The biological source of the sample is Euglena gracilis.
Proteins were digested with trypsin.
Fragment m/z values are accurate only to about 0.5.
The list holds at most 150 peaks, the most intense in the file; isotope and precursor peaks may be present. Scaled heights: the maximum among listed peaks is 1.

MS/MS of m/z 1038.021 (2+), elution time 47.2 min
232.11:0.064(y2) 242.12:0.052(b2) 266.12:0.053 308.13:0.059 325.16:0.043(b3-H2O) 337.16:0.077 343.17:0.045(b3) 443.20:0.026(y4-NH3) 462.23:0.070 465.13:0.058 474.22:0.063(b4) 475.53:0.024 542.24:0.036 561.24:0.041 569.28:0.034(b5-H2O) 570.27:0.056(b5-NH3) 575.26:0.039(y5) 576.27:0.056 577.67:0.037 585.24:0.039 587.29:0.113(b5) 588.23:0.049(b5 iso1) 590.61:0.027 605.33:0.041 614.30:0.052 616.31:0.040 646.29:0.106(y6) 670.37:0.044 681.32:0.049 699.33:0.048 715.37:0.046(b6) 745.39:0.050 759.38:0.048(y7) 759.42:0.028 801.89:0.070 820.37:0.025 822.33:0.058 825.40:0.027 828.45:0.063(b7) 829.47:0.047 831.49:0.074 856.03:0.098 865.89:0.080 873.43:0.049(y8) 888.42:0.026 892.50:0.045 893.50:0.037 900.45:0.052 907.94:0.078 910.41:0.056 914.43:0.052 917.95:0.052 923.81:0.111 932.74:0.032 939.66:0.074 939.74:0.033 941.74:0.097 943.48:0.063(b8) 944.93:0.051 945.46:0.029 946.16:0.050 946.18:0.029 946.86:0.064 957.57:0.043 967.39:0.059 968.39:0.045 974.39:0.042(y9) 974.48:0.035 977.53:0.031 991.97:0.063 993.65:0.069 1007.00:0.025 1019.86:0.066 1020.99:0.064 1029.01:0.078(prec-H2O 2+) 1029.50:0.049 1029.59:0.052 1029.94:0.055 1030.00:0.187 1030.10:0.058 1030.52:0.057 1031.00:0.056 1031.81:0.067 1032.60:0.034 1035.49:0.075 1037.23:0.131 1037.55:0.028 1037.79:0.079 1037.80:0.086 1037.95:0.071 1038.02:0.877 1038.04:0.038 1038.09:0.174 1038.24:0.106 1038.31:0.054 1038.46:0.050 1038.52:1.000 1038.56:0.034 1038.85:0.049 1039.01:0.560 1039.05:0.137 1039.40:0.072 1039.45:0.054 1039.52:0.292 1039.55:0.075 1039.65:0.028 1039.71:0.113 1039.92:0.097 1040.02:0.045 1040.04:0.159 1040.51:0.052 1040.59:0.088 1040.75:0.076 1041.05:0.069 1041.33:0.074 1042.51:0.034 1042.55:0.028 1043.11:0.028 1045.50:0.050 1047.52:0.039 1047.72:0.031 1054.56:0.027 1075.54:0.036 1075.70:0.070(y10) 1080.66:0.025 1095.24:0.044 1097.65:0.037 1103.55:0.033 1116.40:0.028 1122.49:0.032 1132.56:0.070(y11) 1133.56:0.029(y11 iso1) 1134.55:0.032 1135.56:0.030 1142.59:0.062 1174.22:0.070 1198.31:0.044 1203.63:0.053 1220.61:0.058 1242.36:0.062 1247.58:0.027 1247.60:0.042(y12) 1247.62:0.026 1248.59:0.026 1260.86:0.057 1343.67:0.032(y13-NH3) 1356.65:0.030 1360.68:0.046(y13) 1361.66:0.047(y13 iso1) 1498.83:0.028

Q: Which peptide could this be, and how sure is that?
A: LQTMLQLDGTTNIADDIGR
P(correct): 0.99
Not ruled out: none close

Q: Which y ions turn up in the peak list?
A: y2, y5, y6, y7, y8, y9, y10, y11, y12 and y13.

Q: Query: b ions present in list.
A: b2, b3, b4, b5, b6, b7 and b8.

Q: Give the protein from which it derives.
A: Ubiquinol-cytochrome-c reductase complex core protein I, mitochondrial (P43264), residues 393 to 411.

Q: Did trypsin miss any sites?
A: None.